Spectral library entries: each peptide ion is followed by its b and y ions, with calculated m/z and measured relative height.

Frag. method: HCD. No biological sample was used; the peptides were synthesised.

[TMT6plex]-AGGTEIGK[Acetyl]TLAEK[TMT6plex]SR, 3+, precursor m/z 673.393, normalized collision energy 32
175.119[0.63] y1
262.151[0.14] y2
301.207[0.51] b1
310.208[0.71] y3++
358.229[0.14] b2
374.729[0.11] y4++
410.248[0.16] y5++
415.250[0.06] b3
466.790[0.23] y6++
493.279[0.17] b8++
516.298[0.14] b4
517.314[0.32] y7++
543.803[0.32] b9++
600.345[0.05] b10++
619.409[0.13] y3
630.877[0.32] y9++
635.864[0.06] b11++
645.341[0.95] b5
687.419[1.00] y10++
748.451[0.16] y4
751.941[0.09] y11++
758.425[0.42] b6
802.464[0.33] y12++
815.446[0.22] b7
819.489[0.30] y5
830.975[0.14] y13++
859.486[0.60] y14++
879.014[0.08] b13++
922.530[0.38] b14++
985.552[0.15] b8
1033.620[0.22] y7
1086.599[0.10] b9
1199.683[0.04] b10
1260.747[0.11] y9

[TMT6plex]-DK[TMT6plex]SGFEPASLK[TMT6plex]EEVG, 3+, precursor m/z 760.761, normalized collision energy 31
175.108[0.01] y2
345.197[0.08] b1
351.731[0.04] b2++
395.247[0.04] b3++
423.758[0.08] b4++
497.292[0.21] b5++
561.813[1.00] b6++
579.832[0.15] y9++
610.340[0.14] b7++
645.858[0.21] b8++
689.374[0.13] b9++
745.916[0.06] b10++
790.451[0.12] y5
846.509[0.03] b4
903.535[0.07] y6
924.545[0.03] b11++
968.543[0.09] y14++
990.567[0.12] y7
993.577[0.05] b5
1053.588[0.05] b13++
1061.604[0.15] y8
1122.620[0.12] b6
1158.657[0.24] y9
1287.699[0.03] y10

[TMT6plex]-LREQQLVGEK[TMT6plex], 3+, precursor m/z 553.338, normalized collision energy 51
250.181[0.40] b2++
253.163[0.15] y2++
314.703[0.28] b3++
343.254[0.78] b1
376.276[0.84] y1
378.732[0.38] b4++
387.750[0.25] y5++
442.761[0.53] b5++
499.355[0.09] b2
505.318[0.20] y2
548.837[0.02] b7++
562.340[1.00] y3
577.348[0.02] b8++
628.398[0.80] b3
661.408[0.31] y4
756.457[0.49] b4
774.492[0.13] y5
884.515[0.25] b5
997.599[0.05] b6
1153.689[0.01] b8

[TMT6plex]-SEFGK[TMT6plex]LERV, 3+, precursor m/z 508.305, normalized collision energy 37
118.086[0.03] y1
274.187[0.26] y2
317.202[0.08] b1
446.245[0.36] b2
465.800[0.05] y6++
504.300[1.00] b5++
516.314[0.05] y4
539.335[0.26] y7++
560.842[0.57] b6++
593.313[0.07] b3
603.856[0.14] y8++
625.363[0.95] b7++
650.335[0.07] b4

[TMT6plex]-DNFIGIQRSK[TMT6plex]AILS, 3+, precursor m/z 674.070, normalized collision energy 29
106.050[0.09] y1
219.134[0.32] y2
345.197[1.00] b1
459.240[0.23] b2
502.327[0.18] y7++
566.356[0.14] y8++
587.333[0.50] b8++
606.308[0.68] b3
651.409[0.41] y10++
707.951[0.27] y11++
719.393[0.41] b4
776.414[0.82] b5
781.485[0.18] y12++
838.506[0.95] y13++
847.545[0.23] y6
889.498[0.41] b6
901.538[0.14] b12++

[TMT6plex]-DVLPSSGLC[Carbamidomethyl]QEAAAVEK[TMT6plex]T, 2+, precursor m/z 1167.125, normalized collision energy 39
345.197[1.00] b1
444.266[0.86] b2
477.323[0.19] y2
557.350[0.57] b3
606.366[0.15] y3
654.402[0.03] b4
705.434[0.10] y4
741.434[0.04] b5
776.472[0.10] y5
828.466[0.03] b6
847.509[0.09] y6
885.488[0.05] b7
918.546[0.07] y7
998.572[0.04] b8
1047.588[0.04] y8
1158.603[0.03] b9
1175.647[0.03] y9
1286.661[0.01] b10
1335.678[0.03] y10
1415.704[0.02] b11
1486.741[0.01] b12
1557.778[0.01] b13
1628.815[0.01] b14
1776.900[0.02] y15

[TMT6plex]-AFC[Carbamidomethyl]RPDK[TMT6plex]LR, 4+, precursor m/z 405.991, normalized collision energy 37
175.119[0.59] y1
286.518[0.04] y5+++
288.203[0.05] y2
301.207[0.54] b1
323.234[0.50] y3++
338.552[0.02] y6+++
380.748[0.19] y4++
382.707[0.19] b4++
391.896[0.02] y7+++
429.274[1.00] y5++
431.234[0.01] b5++
440.918[0.08] y8+++
445.253[0.20] b7+++
448.276[0.49] b2
482.948[0.19] b8+++
488.747[0.64] b6++
587.340[0.03] y7++
608.306[0.13] b3
660.874[0.04] y8++
857.541[0.02] y5
976.487[0.01] b6

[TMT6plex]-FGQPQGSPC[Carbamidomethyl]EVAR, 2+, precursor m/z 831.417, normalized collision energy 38
175.119[0.40] y1
246.156[0.08] y2
345.224[0.23] y3
377.239[0.36] b1
434.260[0.43] b2
474.267[0.04] y4
550.761[0.03] y10++
562.319[1.00] b3
634.298[0.02] y5
659.371[0.02] b4
731.350[0.22] y6
787.430[0.15] b5
818.383[0.07] y7
844.451[0.10] b6
875.404[0.19] y8
931.484[0.30] b7
1003.463[0.05] y9
1100.515[0.66] y10
1188.567[0.02] b9
1228.574[0.04] y11
1285.595[0.19] y12
1317.609[0.04] b10
1416.678[0.02] b11
1487.715[0.05] b12

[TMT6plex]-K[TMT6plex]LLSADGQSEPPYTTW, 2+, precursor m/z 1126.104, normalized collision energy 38
205.097[0.17] y1
306.145[0.18] y2
407.193[0.03] y3
570.256[0.02] y4
587.428[0.62] b1
636.390[0.50] b8++
667.309[0.14] y5
679.906[0.29] b9++
700.512[0.37] b2
744.427[0.36] b10++
764.361[1.00] y6
792.953[0.24] b11++
813.596[0.31] b3
900.628[0.18] b4
971.665[0.09] b5
1086.692[0.51] b6
1143.714[0.09] b7
1271.772[0.20] b8
1358.804[0.14] b9
1487.847[0.22] b10

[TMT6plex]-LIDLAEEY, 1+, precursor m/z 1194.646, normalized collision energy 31
343.254[0.29] b1
456.338[0.21] b2
571.365[1.00] b3
684.449[0.43] b4
755.486[0.41] b5
884.529[0.38] b6
1013.572[0.27] b7

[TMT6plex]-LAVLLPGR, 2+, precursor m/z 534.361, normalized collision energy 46
175.119[0.57] y1
232.140[0.03] y2
329.193[0.46] y3
343.254[0.36] b1
414.291[0.73] b2
442.277[0.11] y4
513.360[1.00] b3
555.361[0.09] y5
626.444[0.56] b4
654.430[0.09] y6
725.467[0.19] y7
739.528[0.05] b5

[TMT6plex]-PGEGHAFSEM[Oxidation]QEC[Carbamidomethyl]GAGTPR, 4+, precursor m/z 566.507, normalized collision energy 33
175.119[0.08] y1
272.172[0.22] y2
359.669[0.08] y7++
373.219[0.09] y3
430.241[0.66] y4
501.278[0.27] y5
506.756[0.03] b8++
558.299[1.00] y6
571.277[0.08] b9++
644.795[0.17] b10++
708.824[0.24] b11++
718.330[0.58] y7
773.346[0.34] b12++
847.373[0.07] y8
853.361[0.06] b13++
881.872[0.12] b14++

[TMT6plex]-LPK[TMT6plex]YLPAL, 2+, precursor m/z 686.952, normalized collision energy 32
203.139[0.01] y2
300.192[0.18] y3
343.254[0.35] b1
413.276[0.02] y4
480.818[0.22] b4++
515.829[0.02] y7++
537.360[1.00] b5++
585.886[0.05] b6++
621.405[0.24] b7++
797.565[0.01] b3
960.628[0.04] b4
1030.650[0.25] y7
1073.712[0.12] b5

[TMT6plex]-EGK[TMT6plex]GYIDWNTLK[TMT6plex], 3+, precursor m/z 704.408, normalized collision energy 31
359.213[0.05] b1
376.276[0.15] y1
387.250[0.02] b3++
415.760[0.02] b4++
489.360[0.11] y2
497.292[0.14] b5++
553.834[0.13] b6++
590.407[0.12] y3
611.348[1.00] b7++
761.409[0.17] b9++
811.933[0.10] b10++
868.475[0.05] b11++
877.006[0.09] y11++
890.530[0.37] y5
993.577[0.02] b5
1005.557[0.10] y6
1106.661[0.01] b6
1118.641[0.04] y7
1221.688[0.05] b7
1338.725[0.01] y9